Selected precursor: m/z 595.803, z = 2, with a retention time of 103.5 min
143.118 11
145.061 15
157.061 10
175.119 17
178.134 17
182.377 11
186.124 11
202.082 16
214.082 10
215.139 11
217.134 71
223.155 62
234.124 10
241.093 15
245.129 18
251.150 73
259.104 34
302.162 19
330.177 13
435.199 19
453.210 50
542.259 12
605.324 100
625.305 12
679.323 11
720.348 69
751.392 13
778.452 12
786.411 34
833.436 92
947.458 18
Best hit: SGGGVLDWLMR, probability 0.99
Modified residues: none
Matched intensity: 40%
From protein: Inactive receptor kinase At1g27190 family (KK1_032231, A0A151RUF7)
Fragment assignments: b2 (145.061); y1 (175.119); b3 (202.082); b4-18 (241.093); b4 (259.104); y4 (605.324); y5 (720.348); y6 (833.436)

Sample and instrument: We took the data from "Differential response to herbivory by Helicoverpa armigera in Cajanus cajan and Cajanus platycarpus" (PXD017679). Species: Cajanus cajan. Sample details: material: leaf. Digestion enzyme: trypsin. MS instrument: Q Exactive HF.